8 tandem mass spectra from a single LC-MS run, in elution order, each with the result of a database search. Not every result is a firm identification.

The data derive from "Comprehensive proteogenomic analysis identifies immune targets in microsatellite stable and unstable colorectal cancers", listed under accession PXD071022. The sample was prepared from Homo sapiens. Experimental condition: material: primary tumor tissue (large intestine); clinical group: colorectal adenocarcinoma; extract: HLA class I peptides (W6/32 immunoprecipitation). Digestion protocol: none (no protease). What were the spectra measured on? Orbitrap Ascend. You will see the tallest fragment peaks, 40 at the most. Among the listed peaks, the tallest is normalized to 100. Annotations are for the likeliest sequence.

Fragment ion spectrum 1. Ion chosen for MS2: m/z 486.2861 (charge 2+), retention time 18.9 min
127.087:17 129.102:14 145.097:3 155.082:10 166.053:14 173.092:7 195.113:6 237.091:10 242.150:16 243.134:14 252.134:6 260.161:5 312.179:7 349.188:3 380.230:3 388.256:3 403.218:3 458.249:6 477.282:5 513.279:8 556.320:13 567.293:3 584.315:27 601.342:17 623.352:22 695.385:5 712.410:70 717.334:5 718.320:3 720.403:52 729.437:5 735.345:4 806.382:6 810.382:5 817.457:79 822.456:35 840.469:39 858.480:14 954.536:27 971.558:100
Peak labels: 260.161 -> y2 | 388.256 -> y3 | 513.279 -> b4 | 584.315 -> b5 | 712.410 -> b6 | 840.469 -> b7 | 242.150 -> y2-H2O | 243.134 -> y2-NH3 | 567.293 -> b5-NH3 | 695.385 -> b6-NH3 | 822.456 -> b7-H2O | 556.320 -> a5 | 477.282 -> parent-H2O++ | 971.558 -> parent
Shortlist:
  REVQAKQL (85%)

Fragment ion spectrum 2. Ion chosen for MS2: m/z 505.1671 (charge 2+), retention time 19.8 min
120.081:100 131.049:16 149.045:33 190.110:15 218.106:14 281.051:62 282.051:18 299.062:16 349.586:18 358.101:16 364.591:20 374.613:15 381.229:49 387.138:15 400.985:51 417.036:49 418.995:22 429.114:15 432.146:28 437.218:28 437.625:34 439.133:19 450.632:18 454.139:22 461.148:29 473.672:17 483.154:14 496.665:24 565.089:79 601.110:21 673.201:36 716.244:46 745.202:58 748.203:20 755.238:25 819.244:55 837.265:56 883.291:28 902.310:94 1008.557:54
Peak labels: none
Shortlist: no confident match

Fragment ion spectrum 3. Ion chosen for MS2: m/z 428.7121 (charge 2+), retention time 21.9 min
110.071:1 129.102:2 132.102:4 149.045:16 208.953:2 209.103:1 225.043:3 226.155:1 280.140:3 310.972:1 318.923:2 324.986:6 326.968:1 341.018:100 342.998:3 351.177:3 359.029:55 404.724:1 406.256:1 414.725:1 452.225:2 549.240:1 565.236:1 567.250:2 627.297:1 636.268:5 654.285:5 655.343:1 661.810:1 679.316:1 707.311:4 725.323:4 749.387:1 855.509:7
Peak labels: 132.102 -> y1 | 280.140 -> b3 | 351.177 -> b4 | 452.225 -> b5 | 567.250 -> b6 | 654.285 -> b7 | 725.323 -> b8 | 549.240 -> b6-H2O | 636.268 -> b7-H2O | 707.311 -> b8-H2O | 110.071 -> Imm-H
Shortlist:
  AAHATDSAL (90%)

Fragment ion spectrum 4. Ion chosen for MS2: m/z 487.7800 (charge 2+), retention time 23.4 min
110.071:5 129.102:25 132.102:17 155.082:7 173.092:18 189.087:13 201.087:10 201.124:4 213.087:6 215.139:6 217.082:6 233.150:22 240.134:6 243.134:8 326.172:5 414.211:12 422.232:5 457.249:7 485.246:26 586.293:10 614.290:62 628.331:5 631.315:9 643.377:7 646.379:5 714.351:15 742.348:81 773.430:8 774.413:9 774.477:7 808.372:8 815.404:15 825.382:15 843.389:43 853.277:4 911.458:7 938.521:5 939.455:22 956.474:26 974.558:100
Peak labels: 132.102 -> y1 | 646.379 -> y6 | 774.477 -> y7 | 201.087 -> b2 | 422.232 -> b8++ | 243.134 -> y2-H2O | 173.092 -> a2 | 974.558 -> parent
Shortlist:
  AEKKVASEL (60%)

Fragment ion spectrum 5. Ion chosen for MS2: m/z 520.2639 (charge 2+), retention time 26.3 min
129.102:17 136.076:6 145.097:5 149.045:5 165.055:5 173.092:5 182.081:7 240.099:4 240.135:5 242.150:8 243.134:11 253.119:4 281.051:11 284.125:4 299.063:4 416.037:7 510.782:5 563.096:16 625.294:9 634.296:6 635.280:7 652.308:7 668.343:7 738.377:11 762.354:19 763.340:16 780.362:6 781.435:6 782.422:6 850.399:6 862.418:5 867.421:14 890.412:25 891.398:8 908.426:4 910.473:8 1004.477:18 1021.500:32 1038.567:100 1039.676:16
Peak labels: 782.422 -> y7 | 652.308 -> b6 | 780.362 -> b7 | 908.426 -> b8 | 242.150 -> y2-H2O | 243.134 -> y2-NH3 | 240.099 -> b2-H2O | 634.296 -> b6-H2O | 635.280 -> b6-NH3 | 762.354 -> b7-H2O | 763.340 -> b7-NH3 | 890.412 -> b8-H2O | 891.398 -> b8-NH3
Shortlist:
  QEVSHAQQL (95%)

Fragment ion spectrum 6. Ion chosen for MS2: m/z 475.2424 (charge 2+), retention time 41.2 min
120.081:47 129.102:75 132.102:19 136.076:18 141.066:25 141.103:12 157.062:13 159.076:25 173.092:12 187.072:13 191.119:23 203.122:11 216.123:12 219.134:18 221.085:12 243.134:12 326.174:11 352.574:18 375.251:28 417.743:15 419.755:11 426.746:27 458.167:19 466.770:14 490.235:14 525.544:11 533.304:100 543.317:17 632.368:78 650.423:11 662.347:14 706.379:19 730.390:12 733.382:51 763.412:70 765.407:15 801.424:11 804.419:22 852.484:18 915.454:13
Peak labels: 132.102 -> y1 | 219.134 -> y2 | 533.304 -> y5 | 632.368 -> y6 | 763.412 -> y7 | 187.072 -> b2 | 159.076 -> a2
Shortlist:
  GEMVARSSL (95%)

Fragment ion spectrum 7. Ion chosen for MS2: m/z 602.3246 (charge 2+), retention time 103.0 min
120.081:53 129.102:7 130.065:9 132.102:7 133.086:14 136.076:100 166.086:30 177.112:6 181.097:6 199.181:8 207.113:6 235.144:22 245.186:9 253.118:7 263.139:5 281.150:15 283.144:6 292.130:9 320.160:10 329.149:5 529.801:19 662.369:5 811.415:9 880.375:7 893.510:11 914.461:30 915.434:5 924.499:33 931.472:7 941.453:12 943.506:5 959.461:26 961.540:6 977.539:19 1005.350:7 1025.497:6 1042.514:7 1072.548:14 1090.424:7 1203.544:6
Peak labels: 132.102 -> y1 | 245.186 -> y2 | 893.510 -> y7 | 959.461 -> b7 | 1072.548 -> b8 | 941.453 -> b7-H2O | 283.144 -> a2 | 931.472 -> a7 | 120.081 -> Imm-F | 136.076 -> Imm-Y
Shortlist:
  FYIRDYTLL (70%)

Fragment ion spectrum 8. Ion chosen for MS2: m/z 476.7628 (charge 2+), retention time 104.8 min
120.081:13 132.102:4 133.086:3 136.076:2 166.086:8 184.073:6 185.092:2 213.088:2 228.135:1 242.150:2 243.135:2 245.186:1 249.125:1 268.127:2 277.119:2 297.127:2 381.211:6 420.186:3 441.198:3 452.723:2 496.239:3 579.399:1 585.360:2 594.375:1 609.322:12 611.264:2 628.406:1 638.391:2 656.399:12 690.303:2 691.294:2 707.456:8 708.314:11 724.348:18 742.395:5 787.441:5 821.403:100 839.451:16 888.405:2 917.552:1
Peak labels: 166.086 -> y1 | 297.127 -> y2 | 585.360 -> b5 | 656.399 -> b6 | 787.441 -> b7 | 638.391 -> b6-H2O | 628.406 -> a6 | 120.081 -> Imm-F
Shortlist:
  KETLLAMF (60%)